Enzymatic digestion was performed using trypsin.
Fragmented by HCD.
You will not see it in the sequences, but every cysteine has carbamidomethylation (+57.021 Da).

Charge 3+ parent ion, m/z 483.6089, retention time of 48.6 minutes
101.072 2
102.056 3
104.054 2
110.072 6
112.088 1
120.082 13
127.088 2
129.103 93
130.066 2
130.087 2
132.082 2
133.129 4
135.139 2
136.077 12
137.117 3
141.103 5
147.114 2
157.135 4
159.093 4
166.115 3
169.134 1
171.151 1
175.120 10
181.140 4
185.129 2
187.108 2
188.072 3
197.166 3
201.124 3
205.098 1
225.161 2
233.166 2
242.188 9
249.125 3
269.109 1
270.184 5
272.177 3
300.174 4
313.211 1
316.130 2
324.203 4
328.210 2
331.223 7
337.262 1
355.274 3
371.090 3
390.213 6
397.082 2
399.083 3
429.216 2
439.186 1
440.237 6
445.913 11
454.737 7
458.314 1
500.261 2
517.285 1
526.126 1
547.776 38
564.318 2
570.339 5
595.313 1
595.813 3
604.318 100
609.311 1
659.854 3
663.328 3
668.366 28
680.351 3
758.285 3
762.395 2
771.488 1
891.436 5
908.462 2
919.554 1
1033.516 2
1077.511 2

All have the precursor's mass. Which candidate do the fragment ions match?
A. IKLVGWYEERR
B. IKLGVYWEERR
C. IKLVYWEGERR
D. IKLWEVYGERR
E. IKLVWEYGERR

Candidate D: IKLWEVYGERR.

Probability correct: 99%
Identified fragments: 604.318 -> y_9++; 547.776 -> y_8++; 668.366 -> y_10++; 136.077 -> imm(Y); 445.913 -> y_10+++; 175.120 -> y_1; 242.188 -> b_2; 454.737 -> y_7++; 331.223 -> y_2; 390.213 -> y_6++; 891.436 -> y_7-NH3; 159.093 -> imm(W); 300.174 -> internal LW; 663.328 -> y_5-NH3; 680.351 -> y_5; 272.177 -> internal LW-CO; 355.274 -> b_3; 166.115 -> y_2++; 659.854 -> y_10-NH3++; 102.056 -> imm(E); 429.216 -> internal LWE; 225.161 -> b_2-NH3; 908.462 -> y_7; 762.395 -> y_6-NH3; 316.130 -> internal WE; 500.261 -> y_4-NH3; 1077.511 -> y_8-NH3; 517.285 -> y_4; 313.211 -> y_2-H2O; 112.088 -> imm(R-NH3); 169.134 -> b_3-H2O++; 337.262 -> b_3-H2O; 595.313 -> y_9-H2O++